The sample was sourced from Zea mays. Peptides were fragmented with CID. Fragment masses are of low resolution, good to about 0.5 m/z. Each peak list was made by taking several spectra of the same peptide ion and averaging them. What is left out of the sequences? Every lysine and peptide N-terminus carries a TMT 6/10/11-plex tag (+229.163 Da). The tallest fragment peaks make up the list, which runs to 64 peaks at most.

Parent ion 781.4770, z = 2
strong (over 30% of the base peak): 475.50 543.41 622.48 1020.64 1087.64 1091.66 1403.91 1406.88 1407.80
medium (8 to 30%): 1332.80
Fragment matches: 475.50 y2 +VK, 622.48 y3 +F, 1020.64 y7, 1091.66 y8 +A, 1087.64 b9
Peptide matches:
1. AGIALNGNFVK: 0.90
PTMs: only the fixed ones
Molecular formula: C66[13C]8H122N16[15N]2O18
Calculated monoisotopic mass: 1560.9394 Da
Matched intensity: 61%
Bond coverage: 4 of 10
Source protein: Glyceraldehyde-3-phosphate dehydrogenase 3, cytosolic (GAPC3, Q43247)
Organism: Zea mays
Order taken from the database: A1-I3, L5-N8, V10-K11